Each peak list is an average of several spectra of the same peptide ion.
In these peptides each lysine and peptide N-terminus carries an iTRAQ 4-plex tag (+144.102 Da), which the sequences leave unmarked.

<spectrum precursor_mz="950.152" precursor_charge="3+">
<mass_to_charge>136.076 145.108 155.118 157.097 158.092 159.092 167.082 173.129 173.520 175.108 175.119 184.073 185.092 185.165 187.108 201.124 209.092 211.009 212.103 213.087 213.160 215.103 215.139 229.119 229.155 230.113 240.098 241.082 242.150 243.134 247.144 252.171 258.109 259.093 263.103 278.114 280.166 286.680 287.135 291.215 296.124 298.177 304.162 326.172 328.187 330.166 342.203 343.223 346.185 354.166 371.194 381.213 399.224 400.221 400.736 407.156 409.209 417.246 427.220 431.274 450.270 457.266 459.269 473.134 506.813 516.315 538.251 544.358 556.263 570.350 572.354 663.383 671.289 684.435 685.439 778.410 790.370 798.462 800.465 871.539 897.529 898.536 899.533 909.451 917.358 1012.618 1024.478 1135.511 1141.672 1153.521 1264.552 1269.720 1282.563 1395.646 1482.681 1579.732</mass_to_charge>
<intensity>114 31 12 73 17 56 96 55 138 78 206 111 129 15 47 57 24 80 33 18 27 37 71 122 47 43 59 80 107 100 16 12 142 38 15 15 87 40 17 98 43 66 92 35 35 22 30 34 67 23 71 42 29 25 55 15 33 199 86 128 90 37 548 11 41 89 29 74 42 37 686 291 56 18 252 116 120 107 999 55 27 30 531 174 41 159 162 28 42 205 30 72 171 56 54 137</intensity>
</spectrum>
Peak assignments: intact tag (145.108), internal PS-CO (157.097), y1-NH3 (158.092), internal PS-H2O (167.082), internal SL-CO (173.129), y1 (175.119), internal PS (185.092), internal VL-CO (185.165), internal DV-CO (187.108), internal SL (201.124), internal VL (213.160), internal DV (215.103), internal LE-CO (215.139), internal ID (229.119), internal QE-CO (230.113), internal QE-H2O (240.098), internal EE-H2O (241.082), internal LQ (242.150), internal LE (243.134), internal FV (247.144), internal QE (258.109), internal EE (259.093), internal DF (263.103), internal PSL-H2O (280.166), y2-NH3 (287.135), internal PSL (298.177), y2 (304.162), internal IDV (328.187), internal SLE (330.166), internal IID (342.203), b2 (346.185), internal LQE (371.194), y3-NH3 (400.221), y3 (417.246), internal EPSL (427.220), a3 (431.274), b3 (459.269), y4 (516.315), a4 (544.358), internal PSLEE (556.263), b4 (572.354), y5 (663.383), internal PSLEED (671.289), b5 (685.439), y6 (778.410), y13 2+ (790.370), b6 (800.465), a7 (871.539), b7 (899.533), y7 (909.451), b8 (1012.618), y8 (1024.478), y9-H2O (1135.511), y9 (1153.521), y10-H2O (1264.552), b10 (1269.720), y10 (1282.563), y11 (1395.646), y12 (1482.681), y13 (1579.732)
Match: SNLIIDVLQEPSLEEDMDFVLER
Confidence in the match: 99%
Next best: none close
Mods: only the fixed ones
Elemental formula: C122[13C]3H202N29[15N]O43S
Calculated mass: 2847.4334 Da
Intensity explained: 82%
Backbone bonds with an ion: 20 of 22

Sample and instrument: The sample material stems from Plasmodium falciparum. The peptide ions were fragmented by HCD.